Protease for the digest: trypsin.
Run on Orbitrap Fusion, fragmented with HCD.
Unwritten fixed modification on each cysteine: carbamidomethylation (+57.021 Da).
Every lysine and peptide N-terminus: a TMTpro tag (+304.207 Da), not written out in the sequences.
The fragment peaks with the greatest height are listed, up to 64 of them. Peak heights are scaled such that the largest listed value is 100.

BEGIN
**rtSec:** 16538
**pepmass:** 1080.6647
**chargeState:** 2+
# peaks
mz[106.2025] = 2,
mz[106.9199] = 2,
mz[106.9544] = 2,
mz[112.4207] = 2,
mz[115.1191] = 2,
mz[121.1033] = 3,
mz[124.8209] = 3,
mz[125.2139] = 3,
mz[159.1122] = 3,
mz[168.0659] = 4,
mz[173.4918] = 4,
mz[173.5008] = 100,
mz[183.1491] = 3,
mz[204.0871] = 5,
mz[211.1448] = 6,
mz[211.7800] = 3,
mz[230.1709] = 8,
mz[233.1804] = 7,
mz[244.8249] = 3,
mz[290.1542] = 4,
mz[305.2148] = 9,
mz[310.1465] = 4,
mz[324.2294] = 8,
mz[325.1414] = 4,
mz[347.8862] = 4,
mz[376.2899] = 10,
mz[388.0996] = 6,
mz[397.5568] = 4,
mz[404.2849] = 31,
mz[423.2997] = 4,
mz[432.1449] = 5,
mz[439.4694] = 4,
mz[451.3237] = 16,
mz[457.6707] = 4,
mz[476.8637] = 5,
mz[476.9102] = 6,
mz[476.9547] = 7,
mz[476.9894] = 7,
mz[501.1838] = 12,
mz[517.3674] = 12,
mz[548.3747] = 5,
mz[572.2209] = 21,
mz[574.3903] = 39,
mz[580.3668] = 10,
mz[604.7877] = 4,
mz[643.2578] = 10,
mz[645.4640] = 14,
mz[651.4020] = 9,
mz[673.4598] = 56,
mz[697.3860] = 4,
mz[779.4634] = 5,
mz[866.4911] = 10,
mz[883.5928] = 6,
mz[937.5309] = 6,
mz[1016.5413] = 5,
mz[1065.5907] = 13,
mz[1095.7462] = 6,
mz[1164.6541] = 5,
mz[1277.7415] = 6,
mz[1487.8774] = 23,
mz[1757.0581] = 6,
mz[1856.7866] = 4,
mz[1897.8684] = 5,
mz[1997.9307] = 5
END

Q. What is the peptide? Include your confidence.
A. VLGVPIIVQASQAEK (0.99)

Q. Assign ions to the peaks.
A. y(1) (451.3237) | y(2) (580.3668) | y(3) (651.4020) | y(4) (779.4634) | y(5) (866.4911) | y(6) (937.5309) | y(7) (1065.5907) | y(8) (1164.6541) | y(9) (1277.7415) | y(11) (1487.8774) | y(14) (1757.0581) | b(1) (404.2849) | b(2) (517.3674) | b(3) (574.3903) | b(4) (673.4598) | b(6) (883.5928) | b(8) (1095.7462) | a(1) (376.2899) | a(4) (645.4640) | int(PI-CO) (183.1491) | int(PI) (211.1448) | int(PII) (324.2294) | int(VPII) (423.2997) | cleaved tag (305.2148)

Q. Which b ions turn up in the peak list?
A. b1, b2, b3, b4, b6 and b8.

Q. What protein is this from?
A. RNA-binding protein 39 (Rbm39, Q8VH51), residues 218 to 232.

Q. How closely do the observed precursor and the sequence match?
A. The expected m/z is 1080.6660, making the error -1.2 ppm.

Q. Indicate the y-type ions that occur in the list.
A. y1, y2, y3, y4, y5, y6, y7, y8, y9, y11 and y14.